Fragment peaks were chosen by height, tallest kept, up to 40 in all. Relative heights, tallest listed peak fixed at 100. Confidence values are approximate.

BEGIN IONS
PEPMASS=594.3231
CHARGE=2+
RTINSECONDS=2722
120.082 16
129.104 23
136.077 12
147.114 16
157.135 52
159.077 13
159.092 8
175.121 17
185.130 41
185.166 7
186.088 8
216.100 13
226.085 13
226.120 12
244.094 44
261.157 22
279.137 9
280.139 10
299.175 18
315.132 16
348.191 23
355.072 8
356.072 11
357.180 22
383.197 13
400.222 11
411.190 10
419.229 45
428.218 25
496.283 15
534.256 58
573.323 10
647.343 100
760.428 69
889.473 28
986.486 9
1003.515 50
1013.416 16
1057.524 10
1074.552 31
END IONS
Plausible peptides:
  LANEIIDASNK [0.99]
PTMs: none; Molecular formula: C50H86N14O19; Precursor error: +10.3 ppm; Precursor neutral mass: 1186.632 Da
Peak identities:
y1-H2O: 129.104
y1: 147.114
a2: 157.135
int. AS: 159.077
b2: 185.130
int. AN: 186.088
int. NE-CO: 216.100
int. NE-H2O: 226.085
int. NE: 244.094
y2: 261.157
b3: 299.175
int. ANE: 315.132
y3: 348.191
int. NEI: 357.180
a4: 400.222
b4-NH3: 411.190
y4: 419.229
b4: 428.218
y5: 534.256
y6: 647.343
y7: 760.428
y8: 889.473
y9-NH3: 986.486
y9: 1003.515
y10-NH3: 1057.524
y10: 1074.552

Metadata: Enzyme: trypsin. Spectra were recorded on Orbitrap Fusion Lumos using HCD fragmentation.